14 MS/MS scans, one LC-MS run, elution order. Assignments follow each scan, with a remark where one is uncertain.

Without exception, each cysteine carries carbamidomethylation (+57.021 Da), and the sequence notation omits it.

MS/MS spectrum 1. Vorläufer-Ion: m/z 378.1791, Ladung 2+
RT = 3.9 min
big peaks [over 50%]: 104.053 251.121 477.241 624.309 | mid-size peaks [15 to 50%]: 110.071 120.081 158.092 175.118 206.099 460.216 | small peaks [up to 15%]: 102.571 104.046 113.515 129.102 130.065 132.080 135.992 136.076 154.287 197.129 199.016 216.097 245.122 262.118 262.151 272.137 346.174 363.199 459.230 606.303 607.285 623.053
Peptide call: no confident match

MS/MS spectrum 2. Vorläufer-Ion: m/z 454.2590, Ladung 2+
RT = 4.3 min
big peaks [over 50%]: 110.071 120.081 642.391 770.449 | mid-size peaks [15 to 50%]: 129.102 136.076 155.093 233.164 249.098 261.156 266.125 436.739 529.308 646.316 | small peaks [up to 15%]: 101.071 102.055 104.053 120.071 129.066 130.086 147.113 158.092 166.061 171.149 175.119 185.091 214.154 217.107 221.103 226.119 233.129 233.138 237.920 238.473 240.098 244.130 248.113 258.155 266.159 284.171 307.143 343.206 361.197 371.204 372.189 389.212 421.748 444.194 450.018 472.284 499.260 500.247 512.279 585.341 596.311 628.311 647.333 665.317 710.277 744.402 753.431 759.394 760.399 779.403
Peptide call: no confident match

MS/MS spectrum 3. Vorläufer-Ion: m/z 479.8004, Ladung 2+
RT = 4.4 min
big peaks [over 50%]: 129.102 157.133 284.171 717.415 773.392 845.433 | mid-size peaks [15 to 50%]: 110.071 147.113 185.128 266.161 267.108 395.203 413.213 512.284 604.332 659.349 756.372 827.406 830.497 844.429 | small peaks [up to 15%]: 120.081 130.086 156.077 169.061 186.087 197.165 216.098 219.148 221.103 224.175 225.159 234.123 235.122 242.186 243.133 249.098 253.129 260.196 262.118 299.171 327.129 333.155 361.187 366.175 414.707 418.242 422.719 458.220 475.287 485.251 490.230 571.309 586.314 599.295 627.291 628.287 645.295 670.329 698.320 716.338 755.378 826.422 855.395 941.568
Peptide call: KLLESQIK (confidence 95%)
Labelled peaks: 129.102 y1-18 | 717.415 y6 | 830.497 y7 | 147.113 y1 | 604.332 y5 | 475.287 y4 | 130.086 y1-17 | 260.196 y2 | 242.186 b2 | 225.159 b2-17 | 224.175 b2-18 | 586.314 y5-18

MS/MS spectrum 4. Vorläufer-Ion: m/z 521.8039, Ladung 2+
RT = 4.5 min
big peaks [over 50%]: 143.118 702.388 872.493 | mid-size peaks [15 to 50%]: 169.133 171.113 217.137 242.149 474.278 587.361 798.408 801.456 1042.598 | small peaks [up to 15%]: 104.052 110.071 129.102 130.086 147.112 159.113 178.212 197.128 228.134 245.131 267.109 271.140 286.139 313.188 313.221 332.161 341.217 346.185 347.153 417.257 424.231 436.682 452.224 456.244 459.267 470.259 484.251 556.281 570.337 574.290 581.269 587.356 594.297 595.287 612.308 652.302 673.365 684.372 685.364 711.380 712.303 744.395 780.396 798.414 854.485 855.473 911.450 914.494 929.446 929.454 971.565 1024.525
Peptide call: AVAVDLGNRK (confidence 99%)
Labelled peaks: 872.493 y8 | 702.388 y6 | 143.118 a2 | 801.456 y7 | 171.113 b2 | 587.361 y5 | 242.149 b3 | 474.278 y4 | 1042.598 prec | 286.139 internal AVD | 971.565 y9 | 456.244 b5 | 129.102 y1-18 | 855.473 y8-17 | 313.221 a4 | 685.364 y6-17 | 147.112 y1 | 570.337 y5-17 | 684.372 y6-18 | 341.217 b4 | 417.257 y3 | 854.485 y8-18 | 130.086 y1-17

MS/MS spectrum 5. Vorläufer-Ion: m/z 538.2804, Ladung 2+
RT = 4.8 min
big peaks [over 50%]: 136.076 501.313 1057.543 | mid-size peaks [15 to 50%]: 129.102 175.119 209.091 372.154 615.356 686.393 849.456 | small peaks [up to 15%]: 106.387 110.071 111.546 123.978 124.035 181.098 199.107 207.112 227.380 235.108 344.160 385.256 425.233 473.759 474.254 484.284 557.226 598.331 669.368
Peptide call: not identified

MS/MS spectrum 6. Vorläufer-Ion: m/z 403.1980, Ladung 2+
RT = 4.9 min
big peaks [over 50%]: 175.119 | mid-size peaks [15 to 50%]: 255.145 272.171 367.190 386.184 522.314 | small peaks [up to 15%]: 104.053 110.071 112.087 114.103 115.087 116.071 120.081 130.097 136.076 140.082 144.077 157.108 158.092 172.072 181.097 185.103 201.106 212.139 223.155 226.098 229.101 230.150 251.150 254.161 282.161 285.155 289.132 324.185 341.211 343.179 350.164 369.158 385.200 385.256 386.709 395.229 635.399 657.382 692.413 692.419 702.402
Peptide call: no confident match

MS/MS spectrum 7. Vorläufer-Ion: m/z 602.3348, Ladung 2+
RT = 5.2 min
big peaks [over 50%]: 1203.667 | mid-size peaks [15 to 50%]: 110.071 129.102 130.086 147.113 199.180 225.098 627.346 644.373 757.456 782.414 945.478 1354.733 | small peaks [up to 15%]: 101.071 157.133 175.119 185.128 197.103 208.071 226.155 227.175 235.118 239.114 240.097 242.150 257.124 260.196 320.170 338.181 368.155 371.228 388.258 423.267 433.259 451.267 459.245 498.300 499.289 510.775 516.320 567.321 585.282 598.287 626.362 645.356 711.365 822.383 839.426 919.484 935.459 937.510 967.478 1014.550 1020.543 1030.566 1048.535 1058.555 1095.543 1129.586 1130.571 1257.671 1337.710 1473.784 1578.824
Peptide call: unidentified

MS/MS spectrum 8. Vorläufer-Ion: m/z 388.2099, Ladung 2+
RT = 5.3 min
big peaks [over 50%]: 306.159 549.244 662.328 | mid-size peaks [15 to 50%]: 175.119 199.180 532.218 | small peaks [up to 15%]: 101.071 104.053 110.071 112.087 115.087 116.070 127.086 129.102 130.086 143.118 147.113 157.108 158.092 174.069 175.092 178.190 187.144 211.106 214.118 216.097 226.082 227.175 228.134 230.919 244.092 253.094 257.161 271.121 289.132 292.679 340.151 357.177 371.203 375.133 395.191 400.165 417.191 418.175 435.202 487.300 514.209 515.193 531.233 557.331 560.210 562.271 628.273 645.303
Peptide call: not identified

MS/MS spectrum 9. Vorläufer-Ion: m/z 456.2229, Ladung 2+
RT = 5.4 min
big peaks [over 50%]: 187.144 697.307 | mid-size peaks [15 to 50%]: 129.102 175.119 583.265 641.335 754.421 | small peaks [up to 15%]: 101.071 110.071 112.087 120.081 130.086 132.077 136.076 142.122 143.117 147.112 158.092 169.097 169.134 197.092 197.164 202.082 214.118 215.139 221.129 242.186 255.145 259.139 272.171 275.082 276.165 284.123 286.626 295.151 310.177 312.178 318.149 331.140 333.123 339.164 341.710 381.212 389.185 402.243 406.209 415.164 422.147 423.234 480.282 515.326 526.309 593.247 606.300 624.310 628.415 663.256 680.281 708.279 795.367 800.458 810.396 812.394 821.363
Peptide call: none found

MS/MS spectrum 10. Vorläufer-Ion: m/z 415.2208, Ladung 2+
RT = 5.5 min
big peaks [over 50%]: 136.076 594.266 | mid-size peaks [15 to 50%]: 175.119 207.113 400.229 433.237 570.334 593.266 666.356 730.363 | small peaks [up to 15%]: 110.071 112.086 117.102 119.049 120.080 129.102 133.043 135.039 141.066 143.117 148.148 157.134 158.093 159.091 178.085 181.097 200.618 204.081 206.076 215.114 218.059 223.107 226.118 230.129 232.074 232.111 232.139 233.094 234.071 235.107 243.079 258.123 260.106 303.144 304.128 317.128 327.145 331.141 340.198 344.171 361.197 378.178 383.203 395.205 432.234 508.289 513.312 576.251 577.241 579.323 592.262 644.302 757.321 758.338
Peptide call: VCGLPGAR (confidence 98%)
Labelled peaks: 570.334 y6 | 400.229 y4 | 175.119 y1 | 730.363 y7 | 383.203 y4-17 | 133.043 imm. C(cam) | 226.118 internal PGA | 317.128 b3 | 158.093 y1-17 | 331.141 internal CGL | 260.106 b2 | 200.618 y4^2 | 513.312 y5 | 232.111 a2 | 112.086 imm. R-17

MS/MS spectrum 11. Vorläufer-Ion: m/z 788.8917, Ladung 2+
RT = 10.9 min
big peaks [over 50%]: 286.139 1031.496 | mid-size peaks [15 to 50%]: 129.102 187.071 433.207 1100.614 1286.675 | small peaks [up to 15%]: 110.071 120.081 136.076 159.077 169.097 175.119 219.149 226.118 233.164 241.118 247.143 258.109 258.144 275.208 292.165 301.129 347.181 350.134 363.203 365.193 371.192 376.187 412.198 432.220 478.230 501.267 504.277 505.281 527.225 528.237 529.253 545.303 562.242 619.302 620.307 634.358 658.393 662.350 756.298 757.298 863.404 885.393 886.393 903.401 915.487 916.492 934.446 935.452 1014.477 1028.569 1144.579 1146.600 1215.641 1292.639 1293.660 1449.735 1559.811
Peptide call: unassigned

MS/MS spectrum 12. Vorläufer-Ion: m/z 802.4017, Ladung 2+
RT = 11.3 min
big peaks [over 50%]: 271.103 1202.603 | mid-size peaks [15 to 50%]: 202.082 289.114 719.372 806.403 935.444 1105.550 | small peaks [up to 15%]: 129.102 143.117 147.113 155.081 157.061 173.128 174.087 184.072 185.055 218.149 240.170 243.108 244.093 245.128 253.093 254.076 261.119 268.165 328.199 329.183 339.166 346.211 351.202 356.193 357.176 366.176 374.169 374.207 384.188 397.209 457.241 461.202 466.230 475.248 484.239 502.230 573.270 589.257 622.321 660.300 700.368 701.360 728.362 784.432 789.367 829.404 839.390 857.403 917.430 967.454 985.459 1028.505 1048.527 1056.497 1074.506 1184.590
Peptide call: SNSIQQMEQLNRR (confidence 75%) / none of these (confidence 25%)
Labelled peaks: 1202.603 y9 | 271.103 b3-18 | 289.114 b3 | 202.082 b2 | 384.188 b4-18 | 356.193 internal QLN | 1184.590 y9-18 | 261.119 a3 | 502.230 internal MEQL | 185.055 b2-17 | 329.183 internal SIQ | 184.072 b2-18 | 789.367 b7 | 174.087 a2 | 457.241 internal SIQQ

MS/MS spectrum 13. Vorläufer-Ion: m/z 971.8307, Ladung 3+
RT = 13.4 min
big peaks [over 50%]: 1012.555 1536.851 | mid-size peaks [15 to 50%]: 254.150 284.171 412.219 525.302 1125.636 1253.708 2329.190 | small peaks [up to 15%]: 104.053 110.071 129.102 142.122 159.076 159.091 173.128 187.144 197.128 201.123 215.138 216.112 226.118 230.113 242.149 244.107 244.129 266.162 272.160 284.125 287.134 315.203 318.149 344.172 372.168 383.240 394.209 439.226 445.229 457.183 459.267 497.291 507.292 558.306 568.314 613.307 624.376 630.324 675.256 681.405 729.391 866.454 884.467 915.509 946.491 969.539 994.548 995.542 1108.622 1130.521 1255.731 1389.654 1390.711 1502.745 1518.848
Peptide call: LTGAGWGGCTVSMVPADKLPSFLANVHK (confidence 90%)
Labelled peaks: 1012.555 y9 | 1536.851 y14 | 412.219 internal PADK | 254.150 b3-18 | 525.302 internal PADKL | 1125.636 y10 | 284.171 y2 | 159.091 imm. W | 284.125 internal PAD | 187.144 a2 | 568.314 y5 | 110.071 imm. H | 129.102 y1-18 | 995.542 y9-17 | 266.162 y2-18 | 215.138 b2 | 1518.848 y14-18 | 201.123 internal TV | 197.128 b2-18 | 244.129 internal DK | 630.324 internal PSFLAN | 272.160 b3 | 244.107 internal GW | 173.128 internal TV-28 | 159.076 internal TG | 681.405 y6 | 287.134 internal TGAG | 372.168 internal GAGW | 230.113 internal TGA | 383.240 y3 | 994.548 y9-18 | 216.112 internal GW-28 | 1108.622 y10-17 | 915.509 y8 | 318.149 internal VSM | 104.053 imm. M

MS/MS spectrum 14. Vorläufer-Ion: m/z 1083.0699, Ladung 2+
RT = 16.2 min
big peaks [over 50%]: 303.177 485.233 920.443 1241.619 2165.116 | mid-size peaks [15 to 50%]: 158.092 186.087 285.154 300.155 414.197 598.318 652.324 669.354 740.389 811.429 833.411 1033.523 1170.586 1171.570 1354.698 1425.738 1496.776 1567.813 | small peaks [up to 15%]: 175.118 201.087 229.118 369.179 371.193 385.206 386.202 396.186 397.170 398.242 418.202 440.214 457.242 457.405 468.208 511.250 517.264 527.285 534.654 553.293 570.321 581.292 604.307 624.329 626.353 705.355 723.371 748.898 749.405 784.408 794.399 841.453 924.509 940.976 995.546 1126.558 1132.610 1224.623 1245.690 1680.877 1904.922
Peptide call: no reliable match

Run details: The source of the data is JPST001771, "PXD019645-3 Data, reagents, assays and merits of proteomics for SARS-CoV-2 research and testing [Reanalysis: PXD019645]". The sample: material: cells. Protein cleavage by trypsin. Data acquired on Orbitrap Fusion Lumos.